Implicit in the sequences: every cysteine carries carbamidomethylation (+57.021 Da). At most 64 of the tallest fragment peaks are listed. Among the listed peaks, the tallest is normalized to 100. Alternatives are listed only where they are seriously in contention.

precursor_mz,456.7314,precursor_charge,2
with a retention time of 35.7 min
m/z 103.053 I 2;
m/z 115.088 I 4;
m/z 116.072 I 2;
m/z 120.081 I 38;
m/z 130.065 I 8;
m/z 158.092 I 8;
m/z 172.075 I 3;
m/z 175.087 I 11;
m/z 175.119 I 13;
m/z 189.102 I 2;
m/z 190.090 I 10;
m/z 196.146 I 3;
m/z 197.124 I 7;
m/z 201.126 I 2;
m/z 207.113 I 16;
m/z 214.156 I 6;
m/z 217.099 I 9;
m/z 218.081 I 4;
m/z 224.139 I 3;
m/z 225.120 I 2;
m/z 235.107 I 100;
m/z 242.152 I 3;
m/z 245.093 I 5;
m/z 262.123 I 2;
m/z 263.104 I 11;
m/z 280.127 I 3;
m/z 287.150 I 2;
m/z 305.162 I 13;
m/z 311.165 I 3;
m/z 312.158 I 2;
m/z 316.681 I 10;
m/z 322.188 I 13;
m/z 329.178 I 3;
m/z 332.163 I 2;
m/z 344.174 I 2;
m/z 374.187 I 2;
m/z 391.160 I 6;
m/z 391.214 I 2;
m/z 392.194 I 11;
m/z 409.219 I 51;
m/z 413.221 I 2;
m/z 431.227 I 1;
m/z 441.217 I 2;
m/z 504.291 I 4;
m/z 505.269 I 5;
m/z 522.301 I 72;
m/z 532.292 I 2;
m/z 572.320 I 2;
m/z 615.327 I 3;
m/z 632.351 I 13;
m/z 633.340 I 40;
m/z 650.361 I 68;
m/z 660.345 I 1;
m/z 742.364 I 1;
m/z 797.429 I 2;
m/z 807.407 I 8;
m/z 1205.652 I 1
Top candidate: DFQLSFR (almost certain, 99%)
Calculated mass: 911.4501 Da | Mass error: -2.0 ppm | Share of listed intensity explained: 77% | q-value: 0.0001 | Protein match: Carboxypeptidase M (CPM, G1U245) | Organism: Oryctolagus cuniculus | Order not shown by the fragments: none
Marked peaks: 235.107: a2+ | 522.301: y4+ | 650.361: y5+ | 409.219: y3+ | 633.340: y5-NH3+ | 120.081: imm F | 632.351: y5-H2O+ | 322.188: y2+ | 175.119: y1+ | 305.162: y2-NH3+ | 392.194: y3-NH3+ | 263.104: b2+ | 316.681: y5-H2O++ | 158.092: y1-NH3+ | 214.156: QL-CO internal | 391.160: b3+ | 245.093: b2-H2O+ | 504.291: y4-H2O+ | 242.152: QL internal | 797.429: y6+ | 391.214: y3-H2O+

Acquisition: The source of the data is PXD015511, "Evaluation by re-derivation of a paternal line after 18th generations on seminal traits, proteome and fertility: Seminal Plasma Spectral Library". The sample originates from Oryctolagus cuniculus. Recorded for this sample: strain: paternal line R; material: seminal plasma; extract: 1D SDS-PAGE gel slices, in-gel trypsin digest. The peptides result from digestion with trypsin. Instrument: TripleTOF 5600.